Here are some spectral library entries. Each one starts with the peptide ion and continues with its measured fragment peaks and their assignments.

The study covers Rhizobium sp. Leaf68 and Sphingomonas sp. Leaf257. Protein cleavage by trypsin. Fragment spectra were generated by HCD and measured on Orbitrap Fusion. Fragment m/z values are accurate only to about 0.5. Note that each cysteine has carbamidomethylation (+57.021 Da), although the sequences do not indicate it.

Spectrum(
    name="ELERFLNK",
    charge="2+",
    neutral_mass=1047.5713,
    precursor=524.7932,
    peaks=[(120.1, 472, "F immonium"), (121.1, 37), (129.1, 168, "y1-H2O"), (130.1, 60), (131.0, 68), (147.0, 127, "y1"), (172.0, 65), (173.1, 722), (199.1, 36), (201.2, 176), (205.1, 73), (226.1, 845), (227.0, 59), (228.1, 60), (233.2, 127), (243.1, 86, "b2"), (244.1, 331, "y2-NH3"), (257.2, 46), (261.1, 465, "y2"), (285.2, 228), (319.1, 171), (320.3, 33), (339.1, 42), (341.3, 41), (353.3, 34), (370.0, 33), (374.2, 374, "y3"), (387.1, 56), (391.2, 66), (398.3, 96), (403.2, 168), (404.2, 140), (405.0, 42), (432.2, 134), (440.0, 60), (443.5, 35), (448.1, 33), (453.5, 43), (465.4, 50), (467.1, 45), (487.3, 129), (500.3, 78, "a4"), (512.4, 60), (515.7, 40), (517.3, 67), (527.3, 36), (528.2, 77, "b4"), (535.1, 47), (545.4, 124), (547.2, 37), (551.2, 38), (601.3, 144), (602.4, 36), (641.4, 90), (642.3, 95), (643.5, 38), (658.4, 999, "b5-NH3"), (659.3, 167, "b5-NH3 isotope"), (660.3, 54), (675.3, 89, "b5"), (788.5, 60), (805.5, 975), (806.4, 151), (807.1, 34)]
)
Certainty: very strong